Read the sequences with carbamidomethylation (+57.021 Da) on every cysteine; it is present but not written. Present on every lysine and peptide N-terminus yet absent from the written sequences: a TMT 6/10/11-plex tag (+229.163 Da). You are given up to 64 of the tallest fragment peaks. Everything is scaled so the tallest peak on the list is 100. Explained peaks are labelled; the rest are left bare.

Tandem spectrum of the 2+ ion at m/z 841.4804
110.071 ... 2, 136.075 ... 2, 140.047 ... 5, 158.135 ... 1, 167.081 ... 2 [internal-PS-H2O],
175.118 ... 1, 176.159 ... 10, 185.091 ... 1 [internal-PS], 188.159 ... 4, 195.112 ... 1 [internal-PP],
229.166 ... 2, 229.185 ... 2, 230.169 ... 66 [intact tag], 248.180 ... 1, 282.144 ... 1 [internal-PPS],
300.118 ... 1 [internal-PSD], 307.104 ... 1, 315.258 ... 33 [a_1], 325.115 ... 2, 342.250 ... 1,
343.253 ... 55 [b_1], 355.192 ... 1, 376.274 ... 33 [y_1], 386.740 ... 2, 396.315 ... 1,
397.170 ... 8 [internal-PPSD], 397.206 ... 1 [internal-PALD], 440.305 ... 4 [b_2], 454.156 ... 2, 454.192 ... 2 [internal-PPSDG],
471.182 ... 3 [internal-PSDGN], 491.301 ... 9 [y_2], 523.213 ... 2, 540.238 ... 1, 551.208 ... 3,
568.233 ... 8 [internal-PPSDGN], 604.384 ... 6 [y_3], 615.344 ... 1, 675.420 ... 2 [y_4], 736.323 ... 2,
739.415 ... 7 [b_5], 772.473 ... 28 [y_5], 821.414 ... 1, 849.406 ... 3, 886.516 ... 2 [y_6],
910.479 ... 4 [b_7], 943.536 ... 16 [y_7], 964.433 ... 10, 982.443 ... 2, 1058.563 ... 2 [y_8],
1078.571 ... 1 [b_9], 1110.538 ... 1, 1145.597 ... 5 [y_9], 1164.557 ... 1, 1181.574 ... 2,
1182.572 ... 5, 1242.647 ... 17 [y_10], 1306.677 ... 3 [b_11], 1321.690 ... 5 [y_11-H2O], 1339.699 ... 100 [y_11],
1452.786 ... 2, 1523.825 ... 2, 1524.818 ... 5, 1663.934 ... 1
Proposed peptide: LPPSDGNPALDK (prob. 0.99)
Modifications: only the fixed ones | Molecular formula: C69[13C]8H126N16[15N]2O23 | Calculated mass: 1680.9452 Da | Precursor error: +0.6 ppm | Bonds covered: 11 of 11 | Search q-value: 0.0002 | Species: Nematostella vectensis | Neutral mass: 1680.946 Da

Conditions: Biological source: Nematostella vectensis. The sample: material: decellularized mesoglea (extracellular matrix). The protein sample was treated with trypsin for digestion. The peptides were measured on Q Exactive.